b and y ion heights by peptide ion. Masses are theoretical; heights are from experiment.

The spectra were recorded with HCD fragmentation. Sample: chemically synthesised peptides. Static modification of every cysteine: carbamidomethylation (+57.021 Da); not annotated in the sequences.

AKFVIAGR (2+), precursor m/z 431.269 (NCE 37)
[175.119] 19 y1
[200.139] 23 b2
[232.140] 6 y2
[303.178] 17 y3
[347.208] 13 b3
[395.750] 1 y7^2
[416.262] 44 y4
[446.276] 2 b4
[515.330] 55 y5
[559.360] 1 b5
[662.398] 100 y6
[790.493] 1 y7

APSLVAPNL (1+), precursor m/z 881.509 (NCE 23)
[169.097] 1 b2
[246.145] 1 y2
[256.129] 1 b3
[343.198] 25 y3
[369.213] 4 b4
[414.235] 29 y4
[468.282] 25 b5
[513.303] 4 y5
[539.319] 100 b6
[626.387] 2 y6
[636.372] 3 b7
[713.419] 1 y7
[750.414] 5 b8
[810.472] 1 y8

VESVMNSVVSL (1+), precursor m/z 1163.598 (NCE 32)
[229.118] 54 b2
[316.150] 100 b3
[415.219] 43 b4
[546.259] 23 b5
[660.302] 22 b6
[747.334] 35 b7
[846.403] 16 b8

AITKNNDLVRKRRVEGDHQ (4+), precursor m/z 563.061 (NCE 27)
[147.076] 3 y1
[185.128] 2 b2
[284.135] 3 y2
[286.176] 1 b3
[498.287] 2 y12^3
[562.800] 8 y9^2
[563.322] 100 b10^2
[612.658] 2 y15^3
[655.356] 1 y16^3
[656.036] 7 b17^3
[689.039] 12 y17^3
[701.723] 6 b18^3
[726.733] 1 y18^3
[757.384] 1 b7

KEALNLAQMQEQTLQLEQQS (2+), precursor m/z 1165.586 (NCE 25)
[234.108] 20 y2
[362.167] 38 y3
[442.266] 15 b4
[491.210] 17 y4
[604.294] 34 y5
[669.393] 19 b6
[732.352] 33 y6
[740.430] 32 b7
[845.436] 22 y7
[863.943] 26 b15^2
[868.489] 32 b8
[920.485] 16 b16^2
[946.484] 12 y8
[985.007] 14 b17^2
[999.529] 31 b9
[1113.065] 100 b19^2
[1127.588] 14 b10

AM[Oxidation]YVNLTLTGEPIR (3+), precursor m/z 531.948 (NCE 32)
[175.119] 27 y1
[193.132] 6 y3^2
[219.080] 100 b2
[288.203] 5 y2
[382.143] 33 b3
[385.256] 79 y3
[514.298] 19 y4
[571.320] 43 y5
[595.254] 24 b5
[672.367] 50 y6
[708.339] 19 b6
[785.452] 24 y7
[809.386] 4 b7
[886.499] 14 y8
[1113.626] 4 y10

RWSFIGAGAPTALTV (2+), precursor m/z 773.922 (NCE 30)
[118.086] 3 y1
[219.134] 57 y2
[438.230] 11 b8^2
[473.748] 23 b9^2
[572.799] 7 b11^2
[577.288] 7 b4
[601.356] 16 y6
[608.317] 6 b12^2
[690.372] 9 b5
[715.383] 7 b14^2
[818.431] 15 b7
[875.452] 20 b8
[946.489] 100 b9
[1144.590] 9 b11
[1215.627] 35 b12
[1328.711] 23 b13

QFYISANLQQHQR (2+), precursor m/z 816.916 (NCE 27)
[175.119] 13 y1
[276.134] 28 b2
[303.178] 14 y2
[439.198] 49 b3
[440.236] 16 y3
[541.279] 19 y9^2
[552.282] 4 b4
[568.295] 17 y4
[597.821] 10 y10^2
[679.352] 30 y11^2
[696.354] 20 y5
[752.886] 9 y12^2
[809.438] 16 y6
[923.481] 32 y7
[994.518] 26 y8
[1065.536] 8 b9
[1081.550] 100 y9
[1194.634] 45 y10
[1330.654] 3 b11
[1357.697] 38 y11
[1458.712] 3 b12

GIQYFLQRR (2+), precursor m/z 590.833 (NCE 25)
[171.113] 32 b2
[175.119] 100 y1
[299.171] 71 b3
[331.220] 5 y2
[441.751] 13 y6^2
[459.279] 7 y3
[462.235] 18 b4
[505.780] 50 y7^2
[562.322] 11 y8^2
[572.363] 11 y4
[609.303] 19 b5
[719.431] 11 y5
[722.387] 11 b6
[882.494] 10 y6
[1006.547] 60 b8

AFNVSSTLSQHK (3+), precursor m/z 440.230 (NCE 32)
[147.113] 11 y1
[219.113] 27 b2
[284.172] 37 y2
[306.677] 3 y5^2
[333.156] 13 b3
[357.201] 5 y6^2
[400.717] 9 y7^2
[412.230] 5 y3
[444.233] 16 y8^2
[493.767] 9 y9^2
[499.262] 56 y4
[550.788] 3 y10^2
[612.346] 22 y5
[713.394] 25 y6
[800.426] 33 y7
[887.458] 100 y8
[986.527] 7 y9

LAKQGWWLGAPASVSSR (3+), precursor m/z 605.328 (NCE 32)
[175.119] 4 y1
[185.128] 4 b2
[262.151] 1 y2
[313.223] 1 b3
[349.183] 5 y3
[352.190] 50 y7^2
[387.709] 3 y8^2
[435.735] 3 b7^2
[441.282] 3 b4
[448.251] 5 y4
[492.277] 1 b8^2
[498.303] 1 b5
[520.787] 3 b9^2
[535.283] 25 y5
[556.306] 1 b10^2
[604.832] 1 b11^2
[606.321] 20 y6
[684.383] 6 b6
[687.352] 2 y13^2
[703.373] 100 y7
[774.410] 9 y8
[815.428] 3 y15^2
[831.432] 58 y9
[850.947] 2 y16^2
[870.462] 10 b7
[944.516] 11 y10
[983.546] 3 b8
[1040.568] 2 b9
[1111.605] 7 b10
[1130.595] 1 y11